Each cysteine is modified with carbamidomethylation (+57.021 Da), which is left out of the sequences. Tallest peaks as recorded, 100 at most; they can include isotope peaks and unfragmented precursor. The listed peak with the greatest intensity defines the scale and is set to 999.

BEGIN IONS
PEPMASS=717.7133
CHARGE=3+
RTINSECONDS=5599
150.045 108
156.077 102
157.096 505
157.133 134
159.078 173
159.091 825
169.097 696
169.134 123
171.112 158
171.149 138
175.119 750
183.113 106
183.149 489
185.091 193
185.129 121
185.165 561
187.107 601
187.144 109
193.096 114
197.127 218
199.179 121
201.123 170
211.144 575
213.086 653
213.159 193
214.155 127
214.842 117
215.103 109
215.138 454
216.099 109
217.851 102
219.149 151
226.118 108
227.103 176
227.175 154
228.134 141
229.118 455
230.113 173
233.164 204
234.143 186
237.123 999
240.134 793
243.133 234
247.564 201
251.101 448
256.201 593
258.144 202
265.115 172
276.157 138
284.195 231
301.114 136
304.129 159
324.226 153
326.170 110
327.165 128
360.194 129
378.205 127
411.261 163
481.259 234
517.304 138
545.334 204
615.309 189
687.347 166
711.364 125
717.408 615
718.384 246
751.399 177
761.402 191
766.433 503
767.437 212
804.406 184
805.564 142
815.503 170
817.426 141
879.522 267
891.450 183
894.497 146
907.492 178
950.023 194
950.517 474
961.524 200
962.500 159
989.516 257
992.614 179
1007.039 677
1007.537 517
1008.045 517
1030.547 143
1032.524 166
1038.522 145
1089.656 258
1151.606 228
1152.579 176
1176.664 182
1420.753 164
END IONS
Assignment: unidentified

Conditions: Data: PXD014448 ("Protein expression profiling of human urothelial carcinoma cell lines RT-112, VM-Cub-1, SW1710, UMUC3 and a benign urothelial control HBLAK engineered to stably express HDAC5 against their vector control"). The biological material was derived from Homo sapiens. Recorded for this sample: strain: RT-112; material: cultured cells; genotype: HDAC5 overexpression (lentiviral); health: urothelial carcinoma; medium: DMEM GlutaMAX with 10% fetal calf serum. Protease for the digest: trypsin. Fragmentation by HCD; spectra measured on Q Exactive.